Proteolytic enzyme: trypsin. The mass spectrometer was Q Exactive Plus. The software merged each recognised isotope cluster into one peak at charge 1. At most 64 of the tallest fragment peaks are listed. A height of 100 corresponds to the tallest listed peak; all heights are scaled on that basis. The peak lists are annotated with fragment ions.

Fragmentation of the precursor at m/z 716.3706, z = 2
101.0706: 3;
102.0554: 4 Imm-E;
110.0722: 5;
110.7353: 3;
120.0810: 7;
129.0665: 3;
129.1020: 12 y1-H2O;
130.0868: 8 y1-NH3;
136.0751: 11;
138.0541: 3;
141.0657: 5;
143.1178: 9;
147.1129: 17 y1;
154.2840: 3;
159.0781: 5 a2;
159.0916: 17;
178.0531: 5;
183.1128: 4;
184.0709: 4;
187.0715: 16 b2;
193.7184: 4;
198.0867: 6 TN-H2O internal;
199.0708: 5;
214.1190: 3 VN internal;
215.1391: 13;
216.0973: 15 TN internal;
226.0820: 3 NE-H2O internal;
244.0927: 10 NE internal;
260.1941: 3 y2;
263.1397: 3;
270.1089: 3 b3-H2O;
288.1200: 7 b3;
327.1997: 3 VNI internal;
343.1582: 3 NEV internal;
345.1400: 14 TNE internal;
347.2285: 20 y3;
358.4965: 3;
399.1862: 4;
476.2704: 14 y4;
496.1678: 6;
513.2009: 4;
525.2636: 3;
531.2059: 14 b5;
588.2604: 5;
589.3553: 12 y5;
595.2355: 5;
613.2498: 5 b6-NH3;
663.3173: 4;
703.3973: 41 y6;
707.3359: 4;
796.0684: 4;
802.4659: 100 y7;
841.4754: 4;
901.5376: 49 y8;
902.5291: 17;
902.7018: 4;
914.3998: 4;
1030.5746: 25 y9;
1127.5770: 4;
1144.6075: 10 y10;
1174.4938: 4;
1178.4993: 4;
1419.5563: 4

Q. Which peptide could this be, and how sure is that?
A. ADTNEVVNIESIK
P(correct): 99%

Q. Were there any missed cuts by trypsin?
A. No site was missed.

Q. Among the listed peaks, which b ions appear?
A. b2, b3 and b5.

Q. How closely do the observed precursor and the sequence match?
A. The m/z should be 716.3699 in theory, so the error is +0.9 ppm.

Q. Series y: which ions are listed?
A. y1, y2, y3, y4, y5, y6, y7, y8, y9 and y10.